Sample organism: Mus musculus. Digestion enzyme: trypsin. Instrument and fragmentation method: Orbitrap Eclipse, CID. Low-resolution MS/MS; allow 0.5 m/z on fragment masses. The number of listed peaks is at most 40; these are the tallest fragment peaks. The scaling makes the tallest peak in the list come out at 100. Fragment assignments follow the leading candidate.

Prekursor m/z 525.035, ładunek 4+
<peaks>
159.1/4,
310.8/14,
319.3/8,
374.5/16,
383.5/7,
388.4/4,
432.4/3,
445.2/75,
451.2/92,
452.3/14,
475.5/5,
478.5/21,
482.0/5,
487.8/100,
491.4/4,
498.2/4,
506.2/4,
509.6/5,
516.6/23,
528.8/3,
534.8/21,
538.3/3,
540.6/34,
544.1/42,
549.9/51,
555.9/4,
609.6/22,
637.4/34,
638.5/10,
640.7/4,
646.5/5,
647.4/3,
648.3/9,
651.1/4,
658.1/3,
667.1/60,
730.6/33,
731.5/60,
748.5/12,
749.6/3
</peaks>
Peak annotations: [(159.1, "imm(W)"), (319.3, "y2++"), (445.2, "b8+++"), (451.2, "y1"), (452.3, "y1 isotope"), (475.5, "b5++"), (487.8, "b9+++"), (506.2, "y5++"), (534.8, "b6-H2O++"), (544.1, "b6++ or y10+++"), (549.9, "b10+++"), (609.6, "b7++"), (637.4, "y2"), (638.5, "y2 isotope"), (667.1, "b8++"), (730.6, "b9++"), (748.5, "y3-NH3"), (749.6, "y3-NH3 isotope")]
Rank 1: (+304.21)-YPIRDHMDQWK(+304.21) (prob. 0.98)
Mods: a TMTpro tag on the N-terminus and a TMTpro tag on K11
Cleavages seen: 6 of 10
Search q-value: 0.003
Protein's organism: Mus musculus
Precursor neutral mass: 2096.111 Da
Order not shown by the fragments: Y1-D5